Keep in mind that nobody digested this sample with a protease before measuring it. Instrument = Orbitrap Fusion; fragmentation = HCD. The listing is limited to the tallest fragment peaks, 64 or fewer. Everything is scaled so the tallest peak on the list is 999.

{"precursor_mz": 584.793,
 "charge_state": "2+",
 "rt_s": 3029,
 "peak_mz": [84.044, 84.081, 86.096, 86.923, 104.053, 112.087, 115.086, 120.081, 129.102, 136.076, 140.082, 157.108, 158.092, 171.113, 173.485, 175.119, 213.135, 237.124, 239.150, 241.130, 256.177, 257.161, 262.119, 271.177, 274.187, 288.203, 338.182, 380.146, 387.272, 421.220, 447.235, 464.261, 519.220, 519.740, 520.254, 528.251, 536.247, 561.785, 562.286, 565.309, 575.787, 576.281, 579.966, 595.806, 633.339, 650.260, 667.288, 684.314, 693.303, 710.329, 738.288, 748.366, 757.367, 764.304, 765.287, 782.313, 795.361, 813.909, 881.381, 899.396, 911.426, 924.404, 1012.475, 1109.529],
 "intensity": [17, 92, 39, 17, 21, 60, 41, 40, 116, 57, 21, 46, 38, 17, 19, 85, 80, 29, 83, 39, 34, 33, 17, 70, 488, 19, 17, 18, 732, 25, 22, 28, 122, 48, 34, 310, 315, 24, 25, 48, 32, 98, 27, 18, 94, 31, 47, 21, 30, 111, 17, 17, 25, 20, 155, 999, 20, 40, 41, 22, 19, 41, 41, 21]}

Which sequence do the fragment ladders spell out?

At charge 2+, a precursor m/z of 584.793 gives a neutral mass of 1167.571 Da.

y series, C-terminal end first, starting from the mass of water plus a proton (19.018):
y2 288.203: +269.185 = a gap consistent with L/I + R
y3 387.272: +99.069 = V
y5 633.339: +246.067 = a gap consistent with D + M
y6 748.366: +115.027 = D
y7 911.426: +163.060 = Y
y8 1012.475: +101.049 = T
Subtracting the last y ion from MH+: 156.10 = R

The b ions, taken from the N-terminus, build up from a proton (1.007):
b? 421.220: +420.213 = a stretch of undetermined residues
b? 536.247: +115.027 = D
b? 667.288: +131.041 = M
b? 782.313: +115.025 = D
b? 881.381: +99.068 = V
Going from the last b ion to the whole peptide (MH+ minus water): 269.19 = a gap consistent with L/I + R

So far the sequence reads RTYDMDV{269.185}, with masses in place of the unread parts.

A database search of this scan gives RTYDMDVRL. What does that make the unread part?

269.185 Da is RL, whose residues add up to 269.185.
Peptide mass: 1167.571 Da (calculated).

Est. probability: 99%
Explained peaks: [(86.096, "Imm-L/I"), (104.053, "Imm-M"), (112.087, "Imm-R-NH3"), (136.076, "Imm-Y"), (241.130, "b2-NH3"), (256.177, "internal VR"), (271.177, "y2-NH3"), (288.203, "y2"), (380.146, "internal TYD"), (387.272, "y3"), (421.220, "b3"), (519.220, "b4-NH3"), (536.247, "b4"), (575.787, "precursor-H2O^2+"), (576.281, "precursor-NH3^2+"), (633.339, "y5"), (650.260, "b5-NH3"), (667.288, "b5"), (748.366, "y6"), (764.304, "b6-H2O"), (765.287, "b6-NH3"), (782.313, "b6"), (881.381, "b7"), (911.426, "y7"), (1012.475, "y8")]